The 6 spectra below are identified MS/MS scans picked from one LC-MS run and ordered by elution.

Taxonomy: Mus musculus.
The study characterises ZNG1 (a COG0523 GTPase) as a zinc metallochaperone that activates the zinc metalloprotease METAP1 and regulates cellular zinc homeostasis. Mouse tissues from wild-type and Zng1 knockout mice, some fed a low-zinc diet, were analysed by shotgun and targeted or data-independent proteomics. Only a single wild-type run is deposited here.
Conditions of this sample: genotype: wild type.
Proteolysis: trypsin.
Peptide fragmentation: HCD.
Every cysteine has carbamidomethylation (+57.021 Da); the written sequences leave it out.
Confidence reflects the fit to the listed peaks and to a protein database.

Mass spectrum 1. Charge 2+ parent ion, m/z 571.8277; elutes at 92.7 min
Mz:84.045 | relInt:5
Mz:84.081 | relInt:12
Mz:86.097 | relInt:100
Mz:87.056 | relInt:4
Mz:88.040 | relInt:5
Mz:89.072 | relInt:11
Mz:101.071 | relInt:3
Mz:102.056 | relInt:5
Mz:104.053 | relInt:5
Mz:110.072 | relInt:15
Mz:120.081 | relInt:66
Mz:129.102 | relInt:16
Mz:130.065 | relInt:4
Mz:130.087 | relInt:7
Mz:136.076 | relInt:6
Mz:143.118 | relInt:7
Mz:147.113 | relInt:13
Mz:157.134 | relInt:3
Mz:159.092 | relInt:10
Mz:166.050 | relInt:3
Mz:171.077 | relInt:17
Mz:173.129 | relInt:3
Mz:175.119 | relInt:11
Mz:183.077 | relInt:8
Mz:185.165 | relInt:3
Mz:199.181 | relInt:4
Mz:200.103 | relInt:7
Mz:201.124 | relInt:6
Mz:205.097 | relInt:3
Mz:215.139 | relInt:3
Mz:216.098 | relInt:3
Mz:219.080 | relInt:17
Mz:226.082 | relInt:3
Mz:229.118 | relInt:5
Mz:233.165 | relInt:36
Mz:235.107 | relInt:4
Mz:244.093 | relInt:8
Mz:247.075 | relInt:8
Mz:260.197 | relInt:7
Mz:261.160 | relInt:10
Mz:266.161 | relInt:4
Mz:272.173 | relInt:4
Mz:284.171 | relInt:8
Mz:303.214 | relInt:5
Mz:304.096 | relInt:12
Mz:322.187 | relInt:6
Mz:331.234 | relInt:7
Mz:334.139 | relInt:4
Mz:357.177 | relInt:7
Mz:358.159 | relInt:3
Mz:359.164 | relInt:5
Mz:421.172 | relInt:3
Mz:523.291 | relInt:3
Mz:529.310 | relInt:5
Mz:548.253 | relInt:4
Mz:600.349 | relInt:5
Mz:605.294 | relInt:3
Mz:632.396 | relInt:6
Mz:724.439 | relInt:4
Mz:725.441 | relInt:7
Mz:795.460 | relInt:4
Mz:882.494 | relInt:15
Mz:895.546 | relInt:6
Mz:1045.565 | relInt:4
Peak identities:
ion	m/z
imm K-NH3	84.081
imm L/I	86.097
imm F	120.081
y1-H2O+	129.102
y1-NH3+	130.087
imm Y	136.076
y1+	147.113
int SI-CO	173.129
int SI	201.124
a2+	233.165
int FS	235.107
y2+	260.197
b2+	261.160
y3+	331.234
y6+	632.396
y7+	795.460
y8+	882.494
Candidate: LFSYTSIALK - 99%

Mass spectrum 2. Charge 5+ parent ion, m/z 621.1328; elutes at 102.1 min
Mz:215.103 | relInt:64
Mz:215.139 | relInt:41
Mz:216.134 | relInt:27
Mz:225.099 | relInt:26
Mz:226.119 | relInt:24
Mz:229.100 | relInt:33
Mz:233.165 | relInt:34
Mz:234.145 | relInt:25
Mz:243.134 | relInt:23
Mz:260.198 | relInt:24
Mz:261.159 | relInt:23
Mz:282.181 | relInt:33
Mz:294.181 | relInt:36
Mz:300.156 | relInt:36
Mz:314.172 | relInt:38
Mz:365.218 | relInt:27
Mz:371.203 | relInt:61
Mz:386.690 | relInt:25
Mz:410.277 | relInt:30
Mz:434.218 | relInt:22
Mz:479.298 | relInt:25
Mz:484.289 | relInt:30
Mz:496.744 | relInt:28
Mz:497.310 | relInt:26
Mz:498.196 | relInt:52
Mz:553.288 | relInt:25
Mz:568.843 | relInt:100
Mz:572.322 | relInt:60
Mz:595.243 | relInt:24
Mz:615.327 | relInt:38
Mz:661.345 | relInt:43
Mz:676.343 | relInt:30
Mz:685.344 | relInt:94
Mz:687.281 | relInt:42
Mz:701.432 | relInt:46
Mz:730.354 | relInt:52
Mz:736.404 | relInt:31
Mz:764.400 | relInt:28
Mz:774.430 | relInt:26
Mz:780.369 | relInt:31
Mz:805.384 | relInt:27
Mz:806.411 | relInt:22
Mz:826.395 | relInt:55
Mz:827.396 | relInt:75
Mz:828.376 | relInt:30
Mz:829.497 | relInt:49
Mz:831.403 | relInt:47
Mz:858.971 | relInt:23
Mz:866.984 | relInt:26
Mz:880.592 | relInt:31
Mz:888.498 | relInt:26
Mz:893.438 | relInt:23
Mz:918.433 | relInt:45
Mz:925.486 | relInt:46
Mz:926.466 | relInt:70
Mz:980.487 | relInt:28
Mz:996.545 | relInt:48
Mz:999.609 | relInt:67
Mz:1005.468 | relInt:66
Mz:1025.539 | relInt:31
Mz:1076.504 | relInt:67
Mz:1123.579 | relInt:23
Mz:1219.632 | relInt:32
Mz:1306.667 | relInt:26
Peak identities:
ion	m/z
y2-H2O+	216.134
y2+	234.145
int PAI	282.181
int PPV	294.181
int PPVA	365.218
y3+	371.203
int KPAI	410.277
y4+	484.289
b9-H2O++	496.744
b4-NH3+	498.196
b10-H2O++	553.288
b5-NH3+	595.243
y5+	615.327
y13-H2O++	676.343
y13++	685.344
y6+	730.354
b7-NH3+	805.384
y7+	831.403
b16++	866.984
y8+	918.433
y9+	1005.468
y10+	1076.504
b10+	1123.579
b11-NH3+	1219.632
b12-NH3+	1306.667
Candidate: QDDRPPLTSLLSKPAIPPVASSTDMLHSK - 90%

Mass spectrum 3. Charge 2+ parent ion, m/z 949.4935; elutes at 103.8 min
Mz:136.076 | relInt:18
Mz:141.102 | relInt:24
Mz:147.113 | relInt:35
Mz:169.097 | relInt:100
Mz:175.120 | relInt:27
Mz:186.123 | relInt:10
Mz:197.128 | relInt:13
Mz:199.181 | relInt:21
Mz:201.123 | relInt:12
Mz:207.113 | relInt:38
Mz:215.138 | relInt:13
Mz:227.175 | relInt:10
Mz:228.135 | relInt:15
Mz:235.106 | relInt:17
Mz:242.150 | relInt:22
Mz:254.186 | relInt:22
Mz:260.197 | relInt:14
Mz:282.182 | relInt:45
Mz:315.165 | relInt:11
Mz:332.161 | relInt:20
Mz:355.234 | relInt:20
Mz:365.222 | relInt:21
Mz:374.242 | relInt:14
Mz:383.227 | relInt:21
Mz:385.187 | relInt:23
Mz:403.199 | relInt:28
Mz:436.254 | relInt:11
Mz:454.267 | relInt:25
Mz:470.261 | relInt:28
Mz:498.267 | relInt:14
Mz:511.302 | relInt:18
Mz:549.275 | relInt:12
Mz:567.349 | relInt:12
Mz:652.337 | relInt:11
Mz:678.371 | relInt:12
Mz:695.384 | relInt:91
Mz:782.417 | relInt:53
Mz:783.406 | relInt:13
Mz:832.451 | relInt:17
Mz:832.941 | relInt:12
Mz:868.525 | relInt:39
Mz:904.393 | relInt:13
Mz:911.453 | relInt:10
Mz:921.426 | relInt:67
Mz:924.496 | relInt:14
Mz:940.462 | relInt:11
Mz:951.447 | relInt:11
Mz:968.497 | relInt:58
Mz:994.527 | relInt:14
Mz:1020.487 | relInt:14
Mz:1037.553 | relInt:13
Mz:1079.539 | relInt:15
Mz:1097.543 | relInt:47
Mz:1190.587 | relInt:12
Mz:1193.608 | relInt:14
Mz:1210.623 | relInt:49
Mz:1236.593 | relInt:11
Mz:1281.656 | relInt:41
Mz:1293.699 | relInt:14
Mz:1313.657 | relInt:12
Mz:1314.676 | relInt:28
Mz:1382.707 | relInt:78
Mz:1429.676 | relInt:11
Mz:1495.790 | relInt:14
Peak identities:
ion	m/z
int PA-CO	141.102
y1+	147.113
int PA	169.097
int IT-H2O	197.128
a2+	207.113
int IT	215.138
int NL	228.135
b2+	235.106
y2+	260.197
int PAI	282.182
b3+	332.161
y3+	374.242
int PAIT	383.227
b4-H2O+	385.187
b4+	403.199
int PAITA	454.267
b5-H2O+	498.267
y4+	511.302
y9++	549.275
int PAITAL	567.349
y6+	695.384
y7+	782.417
y15++	832.451
y8+	968.497
y9-H2O+	1079.539
y9+	1097.543
y10-NH3+	1193.608
y10+	1210.623
y11+	1281.656
y12+	1382.707
y13+	1495.790
Candidate: SFPAITALEWSPSHNLK - 99%

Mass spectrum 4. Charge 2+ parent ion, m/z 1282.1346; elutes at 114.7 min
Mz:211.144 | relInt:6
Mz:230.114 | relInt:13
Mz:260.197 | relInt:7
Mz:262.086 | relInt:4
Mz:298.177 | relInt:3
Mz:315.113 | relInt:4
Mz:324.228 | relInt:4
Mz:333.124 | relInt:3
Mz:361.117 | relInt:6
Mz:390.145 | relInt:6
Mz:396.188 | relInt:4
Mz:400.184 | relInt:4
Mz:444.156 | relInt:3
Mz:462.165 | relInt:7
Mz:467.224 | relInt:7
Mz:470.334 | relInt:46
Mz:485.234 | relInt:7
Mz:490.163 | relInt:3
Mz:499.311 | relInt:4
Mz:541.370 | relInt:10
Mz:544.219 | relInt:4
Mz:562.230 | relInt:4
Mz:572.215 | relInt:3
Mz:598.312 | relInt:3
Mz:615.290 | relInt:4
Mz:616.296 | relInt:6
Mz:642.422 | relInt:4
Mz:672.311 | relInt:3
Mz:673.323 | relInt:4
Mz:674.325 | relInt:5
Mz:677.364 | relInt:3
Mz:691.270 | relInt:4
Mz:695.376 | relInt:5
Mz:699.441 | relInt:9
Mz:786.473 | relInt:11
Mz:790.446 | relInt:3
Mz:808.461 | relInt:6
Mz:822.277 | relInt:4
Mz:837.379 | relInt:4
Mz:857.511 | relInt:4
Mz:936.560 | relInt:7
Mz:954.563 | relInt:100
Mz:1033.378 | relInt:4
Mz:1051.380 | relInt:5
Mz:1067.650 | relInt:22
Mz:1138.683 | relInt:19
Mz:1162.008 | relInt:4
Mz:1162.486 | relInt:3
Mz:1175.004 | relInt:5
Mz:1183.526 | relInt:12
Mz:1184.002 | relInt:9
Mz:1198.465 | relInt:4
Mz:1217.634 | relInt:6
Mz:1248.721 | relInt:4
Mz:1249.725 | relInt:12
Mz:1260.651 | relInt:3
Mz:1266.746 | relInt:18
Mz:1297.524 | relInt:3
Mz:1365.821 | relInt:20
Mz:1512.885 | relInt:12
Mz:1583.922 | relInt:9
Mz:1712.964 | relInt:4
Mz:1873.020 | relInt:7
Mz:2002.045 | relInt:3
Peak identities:
ion	m/z
int LP	211.144
b2+	230.114
y2+	260.197
int CT	262.086
int CTA-H2O	315.113
int PLL	324.228
int CTA	333.124
int AEC	361.117
b3+	390.145
int CTAE	462.165
y4+	470.334
int PASGTA	485.234
int AECE	490.163
y5+	541.370
b5-H2O+	544.219
b5+	562.230
y6+	642.422
b6+	691.270
y7+	699.441
y8+	786.473
y9+	857.511
y10-H2O+	936.560
y10+	954.563
b9-H2O+	1033.378
b9+	1051.380
y11+	1067.650
y12+	1138.683
b10+	1198.465
y13-H2O+	1248.721
y13-NH3+	1249.725
y13+	1266.746
b11+	1297.524
y14+	1365.821
y15+	1512.885
y16+	1583.922
y17+	1712.964
y19+	2002.045
Candidate: TQCTAECEAFVQALPASGTAPLLK - 99%

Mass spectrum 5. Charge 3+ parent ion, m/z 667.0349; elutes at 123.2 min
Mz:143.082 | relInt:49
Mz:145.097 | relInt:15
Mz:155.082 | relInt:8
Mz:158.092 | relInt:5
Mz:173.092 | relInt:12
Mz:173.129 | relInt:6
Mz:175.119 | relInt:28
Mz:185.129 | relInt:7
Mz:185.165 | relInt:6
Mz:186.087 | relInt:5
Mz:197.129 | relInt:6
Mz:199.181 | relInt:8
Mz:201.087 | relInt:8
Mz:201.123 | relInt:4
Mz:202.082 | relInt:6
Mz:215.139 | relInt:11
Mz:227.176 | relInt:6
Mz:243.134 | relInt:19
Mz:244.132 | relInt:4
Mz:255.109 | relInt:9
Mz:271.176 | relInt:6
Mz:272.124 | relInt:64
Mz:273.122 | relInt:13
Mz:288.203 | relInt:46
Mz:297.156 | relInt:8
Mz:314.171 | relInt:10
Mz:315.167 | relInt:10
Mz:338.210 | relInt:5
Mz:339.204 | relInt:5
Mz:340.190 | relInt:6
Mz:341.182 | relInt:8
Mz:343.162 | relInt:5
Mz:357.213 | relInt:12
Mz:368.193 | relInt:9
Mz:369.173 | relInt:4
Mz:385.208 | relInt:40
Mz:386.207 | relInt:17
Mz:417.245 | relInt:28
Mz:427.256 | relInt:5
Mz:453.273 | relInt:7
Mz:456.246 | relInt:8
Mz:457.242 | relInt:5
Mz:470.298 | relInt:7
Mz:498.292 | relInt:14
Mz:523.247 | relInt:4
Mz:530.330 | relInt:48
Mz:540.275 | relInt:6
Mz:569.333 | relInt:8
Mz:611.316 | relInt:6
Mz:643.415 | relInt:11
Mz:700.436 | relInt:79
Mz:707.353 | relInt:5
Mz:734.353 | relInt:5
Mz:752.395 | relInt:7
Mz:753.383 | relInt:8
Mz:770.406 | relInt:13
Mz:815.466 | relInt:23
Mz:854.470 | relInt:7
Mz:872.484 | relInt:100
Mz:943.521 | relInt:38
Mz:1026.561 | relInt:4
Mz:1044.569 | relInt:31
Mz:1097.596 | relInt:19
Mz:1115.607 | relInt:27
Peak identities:
ion	m/z
b2+	143.082
int AT-CO	145.097
int AT-H2O	155.082
y1-NH3+	158.092
int AT	173.092
int SL-CO	173.129
y1+	175.119
int IA	185.129
int AN	186.087
int LI-CO	199.181
int AE	201.087
int SL	201.123
int NS	202.082
int EL-CO	215.139
int LI	227.176
int EL	243.134
a3+	244.132
y2-NH3+	271.176
b3+	272.124
y2+	288.203
int NSL-H2O	297.156
int AEL	314.171
int NSL	315.167
int GDGL	343.162
a4+	357.213
b4+	385.208
int IANS	386.207
y3+	417.245
int AELI	427.256
a5+	470.298
b5+	498.292
y4+	530.330
b6+	569.333
y5+	643.415
y6+	700.436
b8-H2O+	752.395
b8-NH3+	753.383
b8+	770.406
y7+	815.466
y8-H2O+	854.470
y8+	872.484
y9+	943.521
y10-H2O+	1026.561
y10+	1044.569
y11-H2O+	1097.596
y11+	1115.607
Candidate: AAELIANSLATAGDGLIELR isolated at M+1 - 90%

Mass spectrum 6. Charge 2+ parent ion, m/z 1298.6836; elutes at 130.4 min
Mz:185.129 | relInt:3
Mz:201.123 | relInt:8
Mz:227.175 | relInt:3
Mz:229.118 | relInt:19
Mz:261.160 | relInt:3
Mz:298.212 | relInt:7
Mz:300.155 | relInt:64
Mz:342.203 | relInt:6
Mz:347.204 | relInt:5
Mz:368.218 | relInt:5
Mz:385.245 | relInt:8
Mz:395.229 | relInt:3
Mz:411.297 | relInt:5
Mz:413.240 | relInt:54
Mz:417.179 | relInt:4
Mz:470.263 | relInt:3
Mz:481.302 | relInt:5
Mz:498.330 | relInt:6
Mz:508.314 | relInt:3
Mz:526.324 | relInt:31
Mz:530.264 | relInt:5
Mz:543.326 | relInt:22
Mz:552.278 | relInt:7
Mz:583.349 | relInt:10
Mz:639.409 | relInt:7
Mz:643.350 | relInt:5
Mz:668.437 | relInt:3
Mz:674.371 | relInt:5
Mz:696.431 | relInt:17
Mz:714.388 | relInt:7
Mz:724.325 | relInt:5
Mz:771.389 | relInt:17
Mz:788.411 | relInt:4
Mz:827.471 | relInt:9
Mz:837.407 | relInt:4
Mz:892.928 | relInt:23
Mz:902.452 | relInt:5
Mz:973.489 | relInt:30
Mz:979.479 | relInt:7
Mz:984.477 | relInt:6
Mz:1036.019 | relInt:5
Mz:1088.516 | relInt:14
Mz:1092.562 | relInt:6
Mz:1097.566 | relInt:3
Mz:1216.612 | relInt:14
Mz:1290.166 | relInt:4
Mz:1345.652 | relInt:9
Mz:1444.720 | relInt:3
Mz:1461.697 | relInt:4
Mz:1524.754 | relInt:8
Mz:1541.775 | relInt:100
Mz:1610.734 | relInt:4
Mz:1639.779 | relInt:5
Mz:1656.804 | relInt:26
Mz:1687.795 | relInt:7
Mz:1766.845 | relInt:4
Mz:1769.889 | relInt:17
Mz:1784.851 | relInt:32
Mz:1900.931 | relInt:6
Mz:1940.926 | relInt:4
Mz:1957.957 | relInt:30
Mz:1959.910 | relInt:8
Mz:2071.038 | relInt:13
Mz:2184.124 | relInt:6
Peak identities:
ion	m/z
int LA	185.129
a2+	201.123
int IL	227.175
b2+	229.118
int LAI	298.212
b3+	300.155
y3+	347.204
a4+	385.245
b4-H2O+	395.229
int LAIL	411.297
b4+	413.240
int GMLD	417.179
a5+	498.330
b5-H2O+	508.314
b5+	526.324
y5+	543.326
b6+	639.409
a7+	668.437
y6+	674.371
b7+	696.431
y14++	771.389
y7+	788.411
b8+	827.471
y8+	902.452
y9+	973.489
y18++	979.479
y19++	1036.019
y10+	1088.516
y20++	1092.562
y11+	1216.612
precursor-NH3++	1290.166
y12+	1345.652
y13+	1444.720
y14-NH3+	1524.754
y14+	1541.775
y15-NH3+	1639.779
y15+	1656.804
y16+	1769.889
y17+	1900.931
y18-NH3+	1940.926
y18+	1957.957
y19+	2071.038
y20+	2184.124
Candidate: DLAILLGMLDPVEKDANNMPVTAR - 99%